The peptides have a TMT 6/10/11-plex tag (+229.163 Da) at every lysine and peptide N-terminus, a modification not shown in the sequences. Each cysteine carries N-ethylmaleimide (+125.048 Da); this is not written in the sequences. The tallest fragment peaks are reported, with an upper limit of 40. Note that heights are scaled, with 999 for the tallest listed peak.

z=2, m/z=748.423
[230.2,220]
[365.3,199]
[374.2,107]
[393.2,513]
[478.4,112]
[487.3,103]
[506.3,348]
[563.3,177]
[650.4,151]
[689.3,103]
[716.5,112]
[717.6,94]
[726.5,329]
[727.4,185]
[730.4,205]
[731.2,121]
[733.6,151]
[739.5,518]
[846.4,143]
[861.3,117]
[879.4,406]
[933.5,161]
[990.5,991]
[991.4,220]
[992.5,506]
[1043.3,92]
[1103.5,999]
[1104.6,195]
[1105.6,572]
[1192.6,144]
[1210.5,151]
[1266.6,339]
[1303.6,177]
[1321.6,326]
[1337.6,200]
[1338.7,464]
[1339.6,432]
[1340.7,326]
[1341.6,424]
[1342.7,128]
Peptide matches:
1) YLGSTQLLSER (prob. 99%)
Mods: only the fixed ones; Share of listed intensity explained: 61%; Backbone bonds with an ion: 9 of 10; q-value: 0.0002; Neutral mass: 1494.831 Da; Order taken from the database: T5-Q6
Peaks accounted for: 1103.5 is y10+ | 990.5 is y9+ | 1105.6 is b8+ | 739.5 is prec-H2O++ | 393.2 is b1+ | 992.5 is b7+ | 879.4 is b6+ | 506.3 is b2+ | 1321.6 is b10+ | 991.4 is y9+ iso1 | 365.3 is a1+ | 1104.6 is y10+ iso1 | 1303.6 is b10-H2O+ | 563.3 is b3+ | 933.5 is y8+ | 650.4 is b4+ | 1192.6 is b9+ | 846.4 is y7+ | 478.4 is a2+

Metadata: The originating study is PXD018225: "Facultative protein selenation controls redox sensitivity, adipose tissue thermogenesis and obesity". The sample derives from Mus musculus. The digest was prepared with trypsin. MS instrument: LTQ Orbitrap Velos | fragmentation: CID. Expect fragment mass errors of up to 0.5 m/z.